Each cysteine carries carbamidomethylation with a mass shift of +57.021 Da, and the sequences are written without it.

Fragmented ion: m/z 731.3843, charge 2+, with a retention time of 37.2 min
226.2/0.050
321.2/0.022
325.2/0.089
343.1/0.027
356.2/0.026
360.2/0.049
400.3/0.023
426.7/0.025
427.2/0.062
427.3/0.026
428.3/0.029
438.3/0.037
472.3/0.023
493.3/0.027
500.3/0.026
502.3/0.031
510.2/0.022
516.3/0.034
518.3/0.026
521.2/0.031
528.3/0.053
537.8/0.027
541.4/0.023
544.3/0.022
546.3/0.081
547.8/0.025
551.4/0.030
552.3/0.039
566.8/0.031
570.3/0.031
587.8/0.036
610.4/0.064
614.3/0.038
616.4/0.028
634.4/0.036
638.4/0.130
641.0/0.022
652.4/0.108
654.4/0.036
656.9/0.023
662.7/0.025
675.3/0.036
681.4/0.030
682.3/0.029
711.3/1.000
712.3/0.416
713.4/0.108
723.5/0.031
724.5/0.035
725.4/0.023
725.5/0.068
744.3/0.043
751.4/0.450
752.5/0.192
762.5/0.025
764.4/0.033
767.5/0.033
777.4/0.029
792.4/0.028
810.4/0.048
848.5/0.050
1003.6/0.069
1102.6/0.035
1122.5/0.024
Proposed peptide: IIEAPQVPPYSTF [fairly high]
Modifications: none
Formula: C70H104N14O20
Error: -0.7 ppm
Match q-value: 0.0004
Neutral mass: 1460.754 Da
Ion assignments: [(711.3, "y6"), (751.4, "b7"), (712.3, "y6 isotope"), (752.5, "b7 isotope"), (652.4, "b6"), (427.2, "b4"), (848.5, "b8"), (810.4, "y7"), (614.3, "y5"), (634.4, "b6-H2O"), (792.4, "y7-H2O"), (356.2, "b3")]

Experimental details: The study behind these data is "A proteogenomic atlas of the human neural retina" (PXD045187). Sample: Homo sapiens. Proteogenomic atlas of the healthy human neural retina, combining long-read RNA sequencing, whole-genome sequencing and shotgun proteomics to find novel transcript and protein isoforms. Neural retina from three donors without visual impairment was digested with several proteases to maximise coverage and searched against a custom database of predicted novel open reading frames. The protease used was chymotrypsin. Spectra were acquired on timsTOF Pro 2. Expect fragment mass errors of up to 0.5 m/z.